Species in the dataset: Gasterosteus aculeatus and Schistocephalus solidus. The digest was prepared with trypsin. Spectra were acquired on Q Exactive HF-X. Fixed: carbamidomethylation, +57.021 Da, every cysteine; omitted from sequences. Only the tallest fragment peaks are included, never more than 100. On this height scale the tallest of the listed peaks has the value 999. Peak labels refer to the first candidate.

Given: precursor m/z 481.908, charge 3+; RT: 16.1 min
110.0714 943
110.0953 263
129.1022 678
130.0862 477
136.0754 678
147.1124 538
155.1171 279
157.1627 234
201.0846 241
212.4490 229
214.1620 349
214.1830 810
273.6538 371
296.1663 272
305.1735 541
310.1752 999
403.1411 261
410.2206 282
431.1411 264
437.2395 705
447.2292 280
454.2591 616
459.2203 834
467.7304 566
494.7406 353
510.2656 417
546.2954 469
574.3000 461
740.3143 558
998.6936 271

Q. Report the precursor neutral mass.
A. Computed: 1442.702 Da. Method: (m/z − 1.00728) × 3.

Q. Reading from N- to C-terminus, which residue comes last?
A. Residue: lysine (K).

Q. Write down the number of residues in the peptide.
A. Number of residues: 12.

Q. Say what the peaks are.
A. 147.1124 is y1 +K, 310.1752 is y2 +Y, 510.2656 is y4 +AE, 740.3143 is y6 +DD, 155.1171 is b1 +[Delta:H(2)C(2)]-K, 454.2591 is b4 +ALD, 296.1663 is b5(2+) +H, 410.2206 is b7(2+) +LD, 467.7304 is b8(2+) +D, 129.1022 is y1-H2O, 130.0862 is y1-NH3, 437.2395 is b4-NH3, 574.3000 is b5-NH3, 459.2203 is b8-NH3(2+), 494.7406 is b9-NH3(2+), 201.0846 is internal-AE, 431.1411 is internal-DDAE, 110.0714 is immonium H, 136.0754 is immonium Y

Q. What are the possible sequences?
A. [Delta:H(2)C(2)]-KALDHLDDAEYK
Confidence: very likely